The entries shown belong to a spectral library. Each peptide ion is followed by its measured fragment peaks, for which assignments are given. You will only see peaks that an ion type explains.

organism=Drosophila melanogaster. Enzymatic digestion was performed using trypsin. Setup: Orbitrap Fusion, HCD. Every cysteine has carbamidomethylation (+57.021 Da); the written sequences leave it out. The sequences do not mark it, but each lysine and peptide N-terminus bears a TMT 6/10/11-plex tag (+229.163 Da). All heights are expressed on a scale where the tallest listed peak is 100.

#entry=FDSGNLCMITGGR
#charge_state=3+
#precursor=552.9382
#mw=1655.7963
      mass    rel_int        Ion
--------------------------------
   133.043         17 immonium C(cam)
   158.092         28     y1-NH3
   175.119         25         y1
   215.114         19     y2-NH3
   230.170         27 intact tag
   272.134         14     y3-NH3
   289.162         14         y3
   373.184         20     y4-NH3
   377.237         15         b1
   390.210         56         y4
   492.265         23         b2
   503.293         35         y5
   634.334         43         y6
   636.319         42         b4
   722.366         36         a5
   750.361        100         b5
   794.364         33         y7
Estimated probability: 99%